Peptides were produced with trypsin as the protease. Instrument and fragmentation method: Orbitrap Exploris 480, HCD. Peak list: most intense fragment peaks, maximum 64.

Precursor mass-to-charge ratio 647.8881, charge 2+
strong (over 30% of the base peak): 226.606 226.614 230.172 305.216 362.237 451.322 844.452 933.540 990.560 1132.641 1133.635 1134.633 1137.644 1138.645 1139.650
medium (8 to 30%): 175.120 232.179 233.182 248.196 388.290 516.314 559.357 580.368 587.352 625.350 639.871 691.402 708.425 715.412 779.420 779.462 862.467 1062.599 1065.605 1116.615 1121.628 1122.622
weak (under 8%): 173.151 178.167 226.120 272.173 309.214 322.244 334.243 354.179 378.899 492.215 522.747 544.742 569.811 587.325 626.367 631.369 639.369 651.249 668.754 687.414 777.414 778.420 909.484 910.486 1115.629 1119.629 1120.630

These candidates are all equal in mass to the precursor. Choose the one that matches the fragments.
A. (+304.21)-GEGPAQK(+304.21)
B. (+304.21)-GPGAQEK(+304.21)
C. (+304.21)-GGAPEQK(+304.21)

Answer: B, (+304.21)-GPGAQEK(+304.21).

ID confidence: confident
Labelled peaks: int(PGA) at 226.120, tag ion at 305.216, a1 at 334.243, int(PGAQ) at 354.179, b1 at 362.237, y1 at 451.322, b3 at 516.314, a4 at 559.357, y2 at 580.368, b4 at 587.352, p-NH3^2 at 639.369, a5 at 687.414, y3-NH3 at 691.402, y3 at 708.425, b5 at 715.412, y4 at 779.462, b6 at 844.452, y6 at 933.540